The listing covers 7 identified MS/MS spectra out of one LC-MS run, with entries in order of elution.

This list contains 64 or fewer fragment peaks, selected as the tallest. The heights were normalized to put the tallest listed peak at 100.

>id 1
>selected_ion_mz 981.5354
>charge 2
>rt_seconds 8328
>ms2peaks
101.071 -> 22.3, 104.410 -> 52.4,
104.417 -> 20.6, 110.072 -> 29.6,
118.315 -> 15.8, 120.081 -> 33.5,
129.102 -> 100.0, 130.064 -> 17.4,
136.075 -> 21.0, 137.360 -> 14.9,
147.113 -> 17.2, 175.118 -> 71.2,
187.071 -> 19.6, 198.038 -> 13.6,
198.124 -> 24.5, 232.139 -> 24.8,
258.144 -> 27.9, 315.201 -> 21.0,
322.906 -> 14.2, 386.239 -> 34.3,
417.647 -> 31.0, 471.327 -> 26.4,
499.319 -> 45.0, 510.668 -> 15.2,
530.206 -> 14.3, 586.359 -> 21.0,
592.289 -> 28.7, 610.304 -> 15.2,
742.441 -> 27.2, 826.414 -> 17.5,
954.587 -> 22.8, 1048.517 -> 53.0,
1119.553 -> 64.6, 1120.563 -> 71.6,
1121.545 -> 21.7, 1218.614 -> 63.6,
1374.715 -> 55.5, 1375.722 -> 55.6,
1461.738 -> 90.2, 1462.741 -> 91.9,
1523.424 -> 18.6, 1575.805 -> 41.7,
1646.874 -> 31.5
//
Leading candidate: KSVALSGVVAGNTALC[Carbamidomethyl]TVGR picked at isotope +2 [near certain, 99%]
Intensity explained: 59%
From protein: Citrate synthase (prpC, A0ABR4RIM4)
Marked peaks: {"y1": 175.118, "b2-H2O": 198.124, "y2": 232.139, "internal-SVA": 258.144, "b3": 315.201, "b4": 386.239, "a5": 471.327, "b5": 499.319, "b6": 586.359, "y5": 592.289, "b8": 742.441, "y10": 1048.517, "y11": 1119.553, "y11 isotope": 1120.563, "y12": 1218.614, "y14": 1374.715, "y14 isotope": 1375.722, "y15": 1461.738, "y15 isotope": 1462.741}

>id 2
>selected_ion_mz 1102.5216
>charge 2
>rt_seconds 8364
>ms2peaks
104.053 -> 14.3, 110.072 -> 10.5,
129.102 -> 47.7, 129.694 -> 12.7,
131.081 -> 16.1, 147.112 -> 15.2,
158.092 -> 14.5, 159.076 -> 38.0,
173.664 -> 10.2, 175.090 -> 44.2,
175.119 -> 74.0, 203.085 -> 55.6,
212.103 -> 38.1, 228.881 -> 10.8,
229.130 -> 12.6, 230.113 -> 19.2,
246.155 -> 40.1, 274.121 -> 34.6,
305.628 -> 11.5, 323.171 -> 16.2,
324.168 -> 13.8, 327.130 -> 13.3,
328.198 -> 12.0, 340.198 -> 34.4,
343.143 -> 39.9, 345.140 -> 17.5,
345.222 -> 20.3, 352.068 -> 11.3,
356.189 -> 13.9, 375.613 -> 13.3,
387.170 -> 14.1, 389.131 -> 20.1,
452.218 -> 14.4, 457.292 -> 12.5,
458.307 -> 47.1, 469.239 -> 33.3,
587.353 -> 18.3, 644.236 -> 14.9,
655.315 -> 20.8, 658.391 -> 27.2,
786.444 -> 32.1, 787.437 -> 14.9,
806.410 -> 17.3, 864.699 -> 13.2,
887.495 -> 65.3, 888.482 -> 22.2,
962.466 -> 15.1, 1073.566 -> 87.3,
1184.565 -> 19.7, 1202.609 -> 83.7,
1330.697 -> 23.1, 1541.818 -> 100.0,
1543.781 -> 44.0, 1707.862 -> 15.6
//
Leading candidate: MAASADDPNKEWTQAELVAR picked at isotope +1 [near certain, 98%]
Intensity explained: 74%
From protein: Cytochrome c oxidase subunit 2 (coxB, A0ABR4RLP0)
Marked peaks: {"imm(M)": 104.053, "internal-AS-CO": 131.081, "y1-NH3": 158.092, "internal-AS": 159.076, "a2": 175.090, "y1": 175.119, "b2": 203.085, "internal-PN": 212.103, "y2-NH3": 229.130, "internal-TQ": 230.113, "y2": 246.155, "b3": 274.121, "internal-DPN": 327.130, "y3-NH3": 328.198, "internal-PNK": 340.198, "b4-H2O": 343.143, "internal-ASAD": 345.140, "y3": 345.222, "internal-SADD": 389.131, "y4": 458.307, "internal-PNKE": 469.239, "y5": 587.353, "b7-H2O": 644.236, "internal-PNKEW": 655.315, "y6": 658.391, "y7": 786.444, "y8": 887.495, "y9": 1073.566, "y10": 1202.609, "y11": 1330.697, "y13": 1541.818}

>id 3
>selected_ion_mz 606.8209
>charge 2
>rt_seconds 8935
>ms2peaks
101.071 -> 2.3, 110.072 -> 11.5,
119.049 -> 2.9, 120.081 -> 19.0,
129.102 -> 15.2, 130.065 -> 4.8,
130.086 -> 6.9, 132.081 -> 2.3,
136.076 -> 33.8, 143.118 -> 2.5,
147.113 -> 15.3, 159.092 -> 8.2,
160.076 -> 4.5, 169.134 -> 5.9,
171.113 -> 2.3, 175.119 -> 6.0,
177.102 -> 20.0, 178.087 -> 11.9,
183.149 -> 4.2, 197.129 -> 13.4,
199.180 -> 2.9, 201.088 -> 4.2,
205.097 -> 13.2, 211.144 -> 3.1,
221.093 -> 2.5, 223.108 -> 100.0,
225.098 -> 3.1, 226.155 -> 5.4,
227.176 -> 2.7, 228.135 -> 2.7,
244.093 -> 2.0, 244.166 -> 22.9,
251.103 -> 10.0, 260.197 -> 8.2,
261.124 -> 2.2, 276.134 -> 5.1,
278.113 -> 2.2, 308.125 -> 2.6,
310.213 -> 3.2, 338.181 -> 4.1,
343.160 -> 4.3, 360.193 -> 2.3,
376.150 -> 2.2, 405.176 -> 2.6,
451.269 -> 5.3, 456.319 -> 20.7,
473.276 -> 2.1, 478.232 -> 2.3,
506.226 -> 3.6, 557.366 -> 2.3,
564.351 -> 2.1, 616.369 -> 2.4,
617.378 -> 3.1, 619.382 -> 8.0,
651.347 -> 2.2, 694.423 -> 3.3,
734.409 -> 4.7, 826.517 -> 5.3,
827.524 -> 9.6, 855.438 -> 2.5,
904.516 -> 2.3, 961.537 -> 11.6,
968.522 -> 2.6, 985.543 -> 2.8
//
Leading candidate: SYGGLDYPVIK picked at isotope +1 [near certain, 99%]
Intensity explained: 57%
From protein: Outer membrane protein assembly factor BamA (bamA, A0ABR4RKG8)
Marked peaks: {"y1-H2O": 129.102, "y1-NH3": 130.086, "imm(Y)": 136.076, "internal-GL-CO": 143.118, "y1": 147.113, "internal-PV-CO": 169.134, "internal-GL": 171.113, "internal-PV": 197.129, "internal-YG": 221.093, "a2": 223.108, "internal-GGL": 228.135, "b2": 251.103, "y2": 260.197, "internal-YP": 261.124, "internal-YGG": 278.113, "b3": 308.125, "internal-PVI": 310.213, "internal-GGLD": 343.160, "internal-YPV": 360.193, "internal-DYP": 376.150, "y4": 456.319, "internal-YPVI": 473.276, "b5": 478.232, "y5": 619.382, "y6": 734.409, "y8": 904.516, "y9": 961.537}

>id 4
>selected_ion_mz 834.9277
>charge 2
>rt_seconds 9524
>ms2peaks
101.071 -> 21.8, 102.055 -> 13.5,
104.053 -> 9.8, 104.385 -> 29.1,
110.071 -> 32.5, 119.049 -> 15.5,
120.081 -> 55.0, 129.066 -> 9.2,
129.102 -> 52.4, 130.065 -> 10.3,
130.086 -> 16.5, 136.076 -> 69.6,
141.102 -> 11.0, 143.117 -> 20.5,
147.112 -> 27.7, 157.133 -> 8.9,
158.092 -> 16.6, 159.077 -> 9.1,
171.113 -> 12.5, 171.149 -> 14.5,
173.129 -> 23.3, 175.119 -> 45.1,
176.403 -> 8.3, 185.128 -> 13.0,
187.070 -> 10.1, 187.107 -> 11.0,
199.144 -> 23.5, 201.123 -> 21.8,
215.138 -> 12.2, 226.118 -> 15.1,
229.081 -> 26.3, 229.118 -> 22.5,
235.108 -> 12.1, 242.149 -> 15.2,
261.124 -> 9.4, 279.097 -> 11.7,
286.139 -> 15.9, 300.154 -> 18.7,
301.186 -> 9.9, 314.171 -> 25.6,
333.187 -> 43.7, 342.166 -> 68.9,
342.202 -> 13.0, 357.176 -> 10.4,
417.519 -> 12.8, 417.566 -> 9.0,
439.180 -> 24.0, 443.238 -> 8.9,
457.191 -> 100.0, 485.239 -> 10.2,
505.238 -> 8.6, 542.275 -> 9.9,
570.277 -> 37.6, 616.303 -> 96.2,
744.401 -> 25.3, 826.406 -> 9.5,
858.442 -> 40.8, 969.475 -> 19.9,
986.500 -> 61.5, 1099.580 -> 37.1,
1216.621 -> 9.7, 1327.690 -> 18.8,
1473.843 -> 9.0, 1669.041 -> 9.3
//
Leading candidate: [Formyl]-EAIDLLQNKPADASR [very likely, 90%]
Intensity explained: 58%
From protein: NMT1/THI5-like protein (L490_2849, A0ABR4RBE6)
Marked peaks: {"imm(Q)": 101.071, "imm(E)": 102.055, "internal-AI-CO": 157.133, "y1-NH3": 158.092, "internal-AS": 159.077, "y1": 175.119, "internal-AI": 185.128, "internal-AD": 187.070, "internal-ID-CO": 201.123, "b2": 229.081, "internal-ID": 229.118, "internal-LQ": 242.149, "internal-AID": 300.154, "a3": 314.171, "y3": 333.187, "b3": 342.166, "internal-IDL": 342.202, "b4-H2O": 439.180, "b4": 457.191, "y9-NH3^2": 485.239, "b5": 570.277, "y6": 616.303, "y7": 744.401, "p-NH3^2": 826.406, "y8": 858.442, "y9-NH3": 969.475, "y9": 986.500, "y10": 1099.580, "y12": 1327.690}

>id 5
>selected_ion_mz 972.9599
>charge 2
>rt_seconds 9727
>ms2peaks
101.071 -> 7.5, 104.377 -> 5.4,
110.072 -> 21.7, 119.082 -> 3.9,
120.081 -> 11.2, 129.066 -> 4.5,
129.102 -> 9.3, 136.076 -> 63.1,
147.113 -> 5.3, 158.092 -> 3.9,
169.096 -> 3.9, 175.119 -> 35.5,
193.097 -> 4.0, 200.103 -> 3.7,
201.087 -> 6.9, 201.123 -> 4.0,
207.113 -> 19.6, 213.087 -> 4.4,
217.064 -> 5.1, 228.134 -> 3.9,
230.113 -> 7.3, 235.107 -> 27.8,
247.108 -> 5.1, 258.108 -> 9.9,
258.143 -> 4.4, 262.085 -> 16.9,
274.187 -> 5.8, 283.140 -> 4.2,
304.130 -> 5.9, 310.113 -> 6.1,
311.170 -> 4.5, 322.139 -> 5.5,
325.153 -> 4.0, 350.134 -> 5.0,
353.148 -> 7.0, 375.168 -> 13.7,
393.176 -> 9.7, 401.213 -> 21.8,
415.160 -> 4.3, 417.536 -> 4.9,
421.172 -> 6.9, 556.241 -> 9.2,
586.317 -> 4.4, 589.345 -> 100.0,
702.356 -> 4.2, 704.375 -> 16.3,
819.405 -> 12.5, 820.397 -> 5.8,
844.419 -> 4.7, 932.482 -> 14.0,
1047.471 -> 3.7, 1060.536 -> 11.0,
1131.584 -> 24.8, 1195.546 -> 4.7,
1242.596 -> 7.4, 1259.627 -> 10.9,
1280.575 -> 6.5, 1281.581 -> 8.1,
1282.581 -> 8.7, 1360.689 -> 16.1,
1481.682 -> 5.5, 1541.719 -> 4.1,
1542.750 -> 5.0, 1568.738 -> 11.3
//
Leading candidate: YAEGYTQAQLDDPAFVR picked at isotope +1 [near certain, 99%]
Intensity explained: 65%
From protein: Lysine--tRNA ligase (lysS, Q7WK46)
Marked peaks: {"imm(Q)": 101.071, "imm(F)": 120.081, "imm(Y)": 136.076, "y1-NH3": 158.092, "internal-PA": 169.096, "y1": 175.119, "internal-QA": 200.103, "internal-AE": 201.087, "a2": 207.113, "internal-DP": 213.087, "internal-TQ": 230.113, "b2": 235.107, "internal-AEG": 258.108, "y2": 274.187, "internal-GYT-H2O": 304.130, "internal-GYT": 322.139, "internal-EGY": 350.134, "a4": 393.176, "b4": 421.172, "y5": 589.345, "y6": 704.375, "y7": 819.405, "y8": 932.482, "y9": 1060.536, "y10": 1131.584, "y11-NH3": 1242.596, "y11": 1259.627, "y12": 1360.689}

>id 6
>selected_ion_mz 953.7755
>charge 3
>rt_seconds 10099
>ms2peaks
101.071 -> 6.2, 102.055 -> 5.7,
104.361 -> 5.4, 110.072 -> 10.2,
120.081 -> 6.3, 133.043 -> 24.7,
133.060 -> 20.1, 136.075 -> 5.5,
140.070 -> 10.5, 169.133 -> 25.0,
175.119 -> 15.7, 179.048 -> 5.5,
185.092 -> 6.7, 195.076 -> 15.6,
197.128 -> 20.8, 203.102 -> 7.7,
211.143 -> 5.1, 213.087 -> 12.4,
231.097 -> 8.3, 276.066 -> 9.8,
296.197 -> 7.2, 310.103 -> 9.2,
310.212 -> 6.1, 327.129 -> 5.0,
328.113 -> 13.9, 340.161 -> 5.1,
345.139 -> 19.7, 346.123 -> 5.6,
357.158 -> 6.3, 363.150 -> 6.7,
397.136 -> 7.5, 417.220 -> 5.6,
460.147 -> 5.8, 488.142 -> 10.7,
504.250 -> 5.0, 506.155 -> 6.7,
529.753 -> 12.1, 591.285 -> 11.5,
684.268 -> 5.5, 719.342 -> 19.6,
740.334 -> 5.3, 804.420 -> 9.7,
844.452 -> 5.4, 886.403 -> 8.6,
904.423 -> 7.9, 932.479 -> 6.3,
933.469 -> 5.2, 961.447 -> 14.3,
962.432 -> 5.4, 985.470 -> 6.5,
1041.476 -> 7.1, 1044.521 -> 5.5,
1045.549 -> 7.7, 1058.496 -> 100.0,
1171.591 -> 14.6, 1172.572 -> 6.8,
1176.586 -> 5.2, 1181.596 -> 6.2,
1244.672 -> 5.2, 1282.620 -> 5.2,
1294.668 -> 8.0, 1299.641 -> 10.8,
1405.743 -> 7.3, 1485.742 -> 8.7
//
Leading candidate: ETDC[Carbamidomethyl]PVVFDATHSVQLPGGQGASSGGQR picked at isotope +2 [near certain, 99%]
Intensity explained: 66%
From protein: 2-dehydro-3-deoxyphosphooctonate aldolase (kdsA, Q7WD73)
Marked peaks: {"imm(Q)": 101.071, "a1": 102.055, "imm(H)": 110.072, "imm(F)": 120.081, "imm(C(cam))": 133.043, "internal-PV-CO": 169.133, "y1": 175.119, "internal-PV": 197.128, "a2": 203.102, "internal-LP": 211.143, "b2-H2O": 213.087, "b2": 231.097, "internal-DC[Carbamidomethyl]": 276.066, "internal-PVV": 296.197, "b3-H2O": 328.113, "internal-PGGQ": 340.161, "b3": 346.123, "internal-C[Carbamidomethyl]PV": 357.158, "y4": 417.220, "b4-H2O": 488.142, "y5": 504.250, "b4": 506.155, "y12^2": 529.753, "y6": 591.285, "b6-H2O": 684.268, "y8": 719.342, "y10": 904.423, "y11": 961.447, "y12-NH3": 1041.476, "y12": 1058.496, "y13": 1171.591, "y24^2": 1176.586, "y14-NH3": 1282.620, "y14": 1299.641, "y16": 1485.742}

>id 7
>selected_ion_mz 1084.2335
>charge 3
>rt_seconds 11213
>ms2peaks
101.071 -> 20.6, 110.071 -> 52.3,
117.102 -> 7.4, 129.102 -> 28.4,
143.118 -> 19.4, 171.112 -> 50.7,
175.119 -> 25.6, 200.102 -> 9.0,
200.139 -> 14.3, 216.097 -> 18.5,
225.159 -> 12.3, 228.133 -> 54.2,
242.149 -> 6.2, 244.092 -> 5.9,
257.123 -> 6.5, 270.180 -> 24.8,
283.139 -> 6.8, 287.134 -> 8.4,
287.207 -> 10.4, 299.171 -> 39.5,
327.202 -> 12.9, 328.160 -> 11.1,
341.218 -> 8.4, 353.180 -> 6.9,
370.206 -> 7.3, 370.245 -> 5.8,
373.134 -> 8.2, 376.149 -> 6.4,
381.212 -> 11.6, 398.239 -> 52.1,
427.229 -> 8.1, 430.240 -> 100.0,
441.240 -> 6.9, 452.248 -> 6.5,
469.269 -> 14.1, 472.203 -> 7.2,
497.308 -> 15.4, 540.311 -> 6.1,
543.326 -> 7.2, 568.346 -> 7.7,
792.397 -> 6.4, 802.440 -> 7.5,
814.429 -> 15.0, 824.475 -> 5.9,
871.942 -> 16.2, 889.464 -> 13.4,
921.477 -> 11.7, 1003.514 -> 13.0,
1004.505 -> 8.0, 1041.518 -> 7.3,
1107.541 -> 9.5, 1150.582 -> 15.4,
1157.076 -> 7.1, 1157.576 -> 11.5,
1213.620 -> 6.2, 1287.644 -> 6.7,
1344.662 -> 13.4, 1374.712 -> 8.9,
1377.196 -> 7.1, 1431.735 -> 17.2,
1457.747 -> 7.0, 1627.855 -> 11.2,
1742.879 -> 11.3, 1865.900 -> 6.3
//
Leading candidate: VAVQVAQQLVDQEVN[Deamidated]GILGHFNSGTTIPASR picked at isotope +1 [very likely, 90%]
Intensity explained: 82%
From protein: ABC transport solute-binding protein (BB2025, A0A0H3LL49)
Marked peaks: {"imm(Q)": 101.071, "imm(H)": 110.071, "a2": 143.118, "b2": 171.112, "y1": 175.119, "internal-AQ": 200.102, "internal-VQ-CO": 200.139, "internal-DQ-CO": 216.097, "internal-VQ": 228.133, "internal-QL": 242.149, "internal-DQ": 244.092, "internal-QQ": 257.123, "b3": 270.180, "internal-AVQ": 299.171, "internal-VQV": 327.202, "internal-AQQ": 328.160, "internal-QLV": 341.218, "internal-QQL": 370.206, "a4": 370.245, "internal-DQE": 373.134, "b4-NH3": 381.212, "b4": 398.239, "internal-QVAQ": 427.229, "y4": 430.240, "internal-VDQE": 472.203, "b5": 497.308, "y5": 543.326, "b6": 568.346, "y8": 802.440, "y16^2": 814.429, "y17^2": 871.942, "y9": 889.464, "y18^2": 921.477, "y10": 1003.514, "y20-NH3^2": 1041.518, "y21^2": 1107.541, "y11": 1150.582, "y22^2": 1157.076, "y22^2 isotope": 1157.576, "y23^2": 1213.620, "y12": 1287.644, "y13": 1344.662, "y26^2": 1377.196, "y14": 1457.747, "y16": 1627.855, "y17": 1742.879}

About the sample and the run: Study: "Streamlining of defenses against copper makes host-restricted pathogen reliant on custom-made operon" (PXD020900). The sample was obtained from Bordetella bronchiseptica. Sample details: material: cells; medium: Stainer-Scholte medium. Digestion enzyme: trypsin. The instrument used was Q Exactive.